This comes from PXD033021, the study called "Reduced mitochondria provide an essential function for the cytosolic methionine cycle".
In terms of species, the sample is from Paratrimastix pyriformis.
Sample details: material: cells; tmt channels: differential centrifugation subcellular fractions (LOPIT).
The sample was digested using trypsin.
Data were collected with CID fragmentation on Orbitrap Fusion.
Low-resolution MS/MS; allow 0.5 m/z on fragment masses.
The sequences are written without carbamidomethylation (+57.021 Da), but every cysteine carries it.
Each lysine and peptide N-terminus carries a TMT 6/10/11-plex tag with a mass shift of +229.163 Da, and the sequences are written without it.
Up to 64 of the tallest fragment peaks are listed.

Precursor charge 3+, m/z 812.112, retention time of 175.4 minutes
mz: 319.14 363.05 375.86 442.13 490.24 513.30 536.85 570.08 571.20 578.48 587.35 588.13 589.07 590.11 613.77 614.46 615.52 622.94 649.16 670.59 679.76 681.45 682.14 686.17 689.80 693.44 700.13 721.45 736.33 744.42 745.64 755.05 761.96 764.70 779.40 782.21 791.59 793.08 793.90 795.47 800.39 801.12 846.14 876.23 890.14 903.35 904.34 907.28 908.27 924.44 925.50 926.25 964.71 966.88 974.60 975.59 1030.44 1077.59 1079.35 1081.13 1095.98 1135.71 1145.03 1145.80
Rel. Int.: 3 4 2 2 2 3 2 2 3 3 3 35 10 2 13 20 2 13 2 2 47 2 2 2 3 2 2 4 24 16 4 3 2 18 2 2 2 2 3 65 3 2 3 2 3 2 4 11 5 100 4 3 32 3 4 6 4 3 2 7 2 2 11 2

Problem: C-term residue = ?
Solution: Glutamine (Q).

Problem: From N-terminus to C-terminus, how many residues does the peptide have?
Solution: Residues: 20.

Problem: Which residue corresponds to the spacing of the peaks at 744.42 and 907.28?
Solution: It works out to 162.86, which fits tyrosine (Y) (residue mass 163.06).

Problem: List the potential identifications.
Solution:
#1 FLPLSADVTALLGYRPDTQQ 99%

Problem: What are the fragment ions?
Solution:
571.20 y5-17
587.35 b3
588.13 y5
589.07 y5 isotope
613.77 b10-18^2
679.76 b11^2
736.33 b12^2
744.42 y6
764.70 b13^2
846.14 b14^2
907.28 y7
908.27 y7 isotope
924.44 y17^2 or b15^2
1077.59 y9
1145.03 b19^2

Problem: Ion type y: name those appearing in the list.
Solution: y5, y6, y7 and y9.

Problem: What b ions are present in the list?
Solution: b3, b11, b12, b13, b14 and b19.